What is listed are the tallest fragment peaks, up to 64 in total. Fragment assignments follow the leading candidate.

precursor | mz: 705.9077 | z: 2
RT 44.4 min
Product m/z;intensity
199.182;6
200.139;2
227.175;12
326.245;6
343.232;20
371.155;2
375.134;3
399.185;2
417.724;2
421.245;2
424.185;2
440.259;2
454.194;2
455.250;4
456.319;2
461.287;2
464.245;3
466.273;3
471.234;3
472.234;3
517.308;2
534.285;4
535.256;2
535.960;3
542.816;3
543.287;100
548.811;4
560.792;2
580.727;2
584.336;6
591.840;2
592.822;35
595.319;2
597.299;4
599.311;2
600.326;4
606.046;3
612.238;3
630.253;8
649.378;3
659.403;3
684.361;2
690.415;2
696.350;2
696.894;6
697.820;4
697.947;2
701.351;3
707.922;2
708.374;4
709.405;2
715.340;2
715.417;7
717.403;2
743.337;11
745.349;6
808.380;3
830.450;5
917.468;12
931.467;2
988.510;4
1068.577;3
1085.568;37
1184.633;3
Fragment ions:
y3: 343.232
y4: 456.319
y7: 715.417
y8: 830.450
y9: 917.468
y10: 988.510
y11: 1085.568
y11++: 543.287
y12: 1184.633
y12++: 592.822
b2: 227.175
b3: 326.245
b11: 1068.577
y11-H2O++: 534.285
a2: 199.182
precursor-H2O++: 696.894
internal PASD: 371.155
internal DGAM: 375.134
Best hit: ILVPASDGAMIPVK 99%
Molecular formula: C64H111N15O18S | Theoretical neutral mass: 1409.7952 Da | Error: +4.0 ppm | Matched intensity: 65% | Bonds covered: 8 of 13 | Stretches of unproven order: G8-M10, P12-K14

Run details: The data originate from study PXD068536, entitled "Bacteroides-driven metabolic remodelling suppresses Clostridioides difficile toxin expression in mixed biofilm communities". The biological material was derived from Phocaeicola dorei CL02T00C15. The study asks how Bacteroides species change Clostridioides difficile toxin expression in mixed biofilms. Proteomics compares Phocaeicola (Bacteroides) dorei biofilms grown alone with biofilms co-cultured with C. difficile, three biological replicates each. Conditions of this sample: strain: CL02T00C15; medium: SAB+ broth. The digestion used trypsin. Measurements were performed with timsTOF Pro as the instrument.